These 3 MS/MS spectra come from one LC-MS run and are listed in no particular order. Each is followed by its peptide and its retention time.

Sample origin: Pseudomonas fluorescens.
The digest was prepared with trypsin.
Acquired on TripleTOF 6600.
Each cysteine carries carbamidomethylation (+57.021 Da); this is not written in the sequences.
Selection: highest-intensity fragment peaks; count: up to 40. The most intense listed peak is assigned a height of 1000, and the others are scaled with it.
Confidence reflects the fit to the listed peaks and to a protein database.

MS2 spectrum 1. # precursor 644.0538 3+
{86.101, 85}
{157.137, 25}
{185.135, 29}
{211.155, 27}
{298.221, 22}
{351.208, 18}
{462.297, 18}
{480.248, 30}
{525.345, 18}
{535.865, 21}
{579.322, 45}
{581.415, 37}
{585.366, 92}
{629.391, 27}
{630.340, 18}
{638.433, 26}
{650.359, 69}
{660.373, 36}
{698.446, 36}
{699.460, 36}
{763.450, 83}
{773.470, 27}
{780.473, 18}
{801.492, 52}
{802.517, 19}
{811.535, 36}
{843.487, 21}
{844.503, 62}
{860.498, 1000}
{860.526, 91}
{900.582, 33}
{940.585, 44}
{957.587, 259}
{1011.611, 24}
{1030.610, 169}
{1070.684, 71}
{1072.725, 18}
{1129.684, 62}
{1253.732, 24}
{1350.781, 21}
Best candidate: LAIIGLGYVGLPLAVEFGK
Posterior probability: 99%
Labelled peaks:
351.21 → y3
480.25 → y4
579.32 → y5
650.36 → y6
763.45 → y7
860.50 → y8
1030.61 → y10
1129.68 → y11
298.22 → b3
581.42 → b6
638.43 → b7
801.49 → b8
957.59 → b10
1070.68 → b11
157.14 → a2
Elution time: 116.0 minutes

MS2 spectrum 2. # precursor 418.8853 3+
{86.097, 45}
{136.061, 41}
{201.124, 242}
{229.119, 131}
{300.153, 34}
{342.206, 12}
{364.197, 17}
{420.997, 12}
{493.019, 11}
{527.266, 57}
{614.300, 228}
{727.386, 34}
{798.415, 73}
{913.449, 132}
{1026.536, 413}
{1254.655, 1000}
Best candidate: DLLDALSGHASR
Posterior probability: 99%
Labelled peaks:
527.27 → y5
614.30 → y6
727.39 → y7
364.20 → y7++
798.42 → y8
913.45 → y9
1026.54 → y10
229.12 → b2
342.21 → b3
201.12 → a2
86.10 → imm L/I
Elution time: 73.0 minutes

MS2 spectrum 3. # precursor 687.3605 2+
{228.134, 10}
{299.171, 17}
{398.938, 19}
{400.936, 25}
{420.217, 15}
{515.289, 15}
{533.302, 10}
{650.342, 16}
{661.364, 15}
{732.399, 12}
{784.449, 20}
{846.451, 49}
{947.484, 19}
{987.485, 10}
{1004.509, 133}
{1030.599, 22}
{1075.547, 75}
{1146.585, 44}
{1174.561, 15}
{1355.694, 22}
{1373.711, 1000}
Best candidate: LNAAGTNAQLGTSR
Posterior probability: 99%
Labelled peaks:
420.22 → y4
533.30 → y5
661.36 → y6
732.40 → y7
846.45 → y8
947.48 → y9
1004.51 → y10
1075.55 → y11
1146.59 → y12
228.13 → b2
299.17 → b3
515.29 → y5-H2O
987.49 → y10-NH3
1373.71 → precursor
Elution time: 39.3 minutes